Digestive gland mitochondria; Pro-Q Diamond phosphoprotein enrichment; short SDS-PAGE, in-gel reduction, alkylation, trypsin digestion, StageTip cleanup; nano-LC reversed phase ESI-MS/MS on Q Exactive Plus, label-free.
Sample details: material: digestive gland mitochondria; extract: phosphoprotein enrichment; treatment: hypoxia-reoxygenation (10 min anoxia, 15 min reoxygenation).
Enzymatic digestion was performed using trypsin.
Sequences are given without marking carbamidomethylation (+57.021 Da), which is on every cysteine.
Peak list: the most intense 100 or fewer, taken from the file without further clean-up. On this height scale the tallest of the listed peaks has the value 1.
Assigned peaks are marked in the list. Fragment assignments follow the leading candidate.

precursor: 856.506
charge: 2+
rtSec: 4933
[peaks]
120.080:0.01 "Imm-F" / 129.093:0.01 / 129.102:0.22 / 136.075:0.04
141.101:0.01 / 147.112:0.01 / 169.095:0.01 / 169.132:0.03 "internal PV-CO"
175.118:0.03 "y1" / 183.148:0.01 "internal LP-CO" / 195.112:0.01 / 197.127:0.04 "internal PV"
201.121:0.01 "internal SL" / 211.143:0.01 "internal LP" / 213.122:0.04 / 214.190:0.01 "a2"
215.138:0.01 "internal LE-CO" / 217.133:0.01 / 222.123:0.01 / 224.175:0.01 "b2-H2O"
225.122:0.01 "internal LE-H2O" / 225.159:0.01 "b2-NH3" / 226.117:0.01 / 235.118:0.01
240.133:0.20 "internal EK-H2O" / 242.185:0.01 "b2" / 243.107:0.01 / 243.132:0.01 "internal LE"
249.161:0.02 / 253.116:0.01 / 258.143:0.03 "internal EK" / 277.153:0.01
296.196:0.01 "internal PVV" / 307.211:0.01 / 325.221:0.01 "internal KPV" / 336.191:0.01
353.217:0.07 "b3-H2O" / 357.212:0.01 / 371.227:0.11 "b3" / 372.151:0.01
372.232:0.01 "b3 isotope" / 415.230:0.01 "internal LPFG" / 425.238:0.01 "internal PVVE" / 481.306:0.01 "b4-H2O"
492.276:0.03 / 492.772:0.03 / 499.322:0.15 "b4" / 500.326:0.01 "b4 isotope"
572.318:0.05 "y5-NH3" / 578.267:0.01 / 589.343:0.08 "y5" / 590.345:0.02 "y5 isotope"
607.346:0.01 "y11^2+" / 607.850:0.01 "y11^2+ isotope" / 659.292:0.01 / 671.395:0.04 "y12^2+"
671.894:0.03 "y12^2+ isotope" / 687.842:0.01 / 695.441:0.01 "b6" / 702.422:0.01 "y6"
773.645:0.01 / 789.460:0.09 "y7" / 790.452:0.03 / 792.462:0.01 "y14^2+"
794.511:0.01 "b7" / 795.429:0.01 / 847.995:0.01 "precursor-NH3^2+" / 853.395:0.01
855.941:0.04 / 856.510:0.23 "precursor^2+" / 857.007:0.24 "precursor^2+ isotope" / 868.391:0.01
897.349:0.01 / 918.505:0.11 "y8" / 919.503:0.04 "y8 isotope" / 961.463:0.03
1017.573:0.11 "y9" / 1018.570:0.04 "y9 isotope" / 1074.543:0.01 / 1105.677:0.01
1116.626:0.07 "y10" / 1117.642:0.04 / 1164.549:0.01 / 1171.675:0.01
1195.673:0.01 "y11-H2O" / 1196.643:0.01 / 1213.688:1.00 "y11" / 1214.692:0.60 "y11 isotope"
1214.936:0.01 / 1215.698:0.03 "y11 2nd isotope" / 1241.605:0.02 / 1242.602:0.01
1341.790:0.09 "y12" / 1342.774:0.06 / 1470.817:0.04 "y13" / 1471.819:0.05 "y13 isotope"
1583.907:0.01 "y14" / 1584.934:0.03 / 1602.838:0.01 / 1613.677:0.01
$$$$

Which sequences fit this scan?
KLEKPVVESLPFGLR, probability 99%

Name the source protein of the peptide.
Galectin domain-containing protein (MEDL_66897, A0A8S3VNS3), residues 452 to 466; number of other genes with the same peptide: 1.

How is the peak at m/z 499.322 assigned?
The ion observed at m/z 499.322 is b4. It represents the first 4 residues (KLEK), charge 1+.